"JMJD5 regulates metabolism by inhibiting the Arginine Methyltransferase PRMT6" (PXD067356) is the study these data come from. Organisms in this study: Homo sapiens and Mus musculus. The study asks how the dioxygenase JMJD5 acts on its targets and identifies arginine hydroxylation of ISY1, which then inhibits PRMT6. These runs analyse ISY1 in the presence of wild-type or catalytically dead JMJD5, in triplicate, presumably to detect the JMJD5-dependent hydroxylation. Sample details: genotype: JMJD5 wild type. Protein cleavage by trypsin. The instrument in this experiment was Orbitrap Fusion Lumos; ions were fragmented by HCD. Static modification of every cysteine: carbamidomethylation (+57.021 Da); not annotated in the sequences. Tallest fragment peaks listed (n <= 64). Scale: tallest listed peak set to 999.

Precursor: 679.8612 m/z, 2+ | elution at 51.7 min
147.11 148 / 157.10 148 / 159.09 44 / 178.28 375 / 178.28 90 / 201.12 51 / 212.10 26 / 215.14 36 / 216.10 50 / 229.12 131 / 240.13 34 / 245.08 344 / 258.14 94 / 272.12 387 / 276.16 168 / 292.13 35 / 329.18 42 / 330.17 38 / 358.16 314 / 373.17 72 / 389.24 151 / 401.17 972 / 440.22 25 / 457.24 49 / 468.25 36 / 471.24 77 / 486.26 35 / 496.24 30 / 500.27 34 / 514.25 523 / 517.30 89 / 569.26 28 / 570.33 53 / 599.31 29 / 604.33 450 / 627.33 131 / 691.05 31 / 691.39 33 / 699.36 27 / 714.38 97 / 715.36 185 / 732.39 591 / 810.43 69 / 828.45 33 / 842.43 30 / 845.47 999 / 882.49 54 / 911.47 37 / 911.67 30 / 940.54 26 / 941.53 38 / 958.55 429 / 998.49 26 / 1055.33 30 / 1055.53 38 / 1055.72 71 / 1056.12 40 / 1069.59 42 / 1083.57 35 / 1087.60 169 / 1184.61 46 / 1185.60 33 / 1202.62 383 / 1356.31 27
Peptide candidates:
* (+43.01)-LDELLQSQIEK: 90%
PTMs: carbamylation on the N-terminus | Precursor mass error: -0.8 ppm | Intensity explained: 83% | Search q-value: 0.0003 | Taxon: Homo sapiens | Neutral mass: 1357.708 Da
Explained peaks: 147.11 y_1; 157.10 b_1; 216.10 internal QS; 245.08 internal DE; 258.14 y_2-H2O; 272.12 b_2; 276.16 y_2; 329.18 internal LQS; 358.16 internal DEL; 373.17 a_3; 389.24 y_3; 401.17 b_3; 457.24 internal LQSQ; 471.24 internal DELL; 486.26 a_4; 496.24 b_4-H2O; 500.27 y_4-NH3; 514.25 b_4; 517.30 y_4; 604.33 y_5; 627.33 b_5; 714.38 y_6-H2O; 715.36 y_6-NH3; 732.39 y_6; 828.45 y_7-NH3; 842.43 b_7; 845.47 y_7; 940.54 y_8-H2O; 941.53 y_8-NH3; 958.55 y_8; 1069.59 y_9-H2O; 1083.57 b_9; 1087.60 y_9; 1184.61 y_10-H2O; 1185.60 y_10-NH3; 1202.62 y_10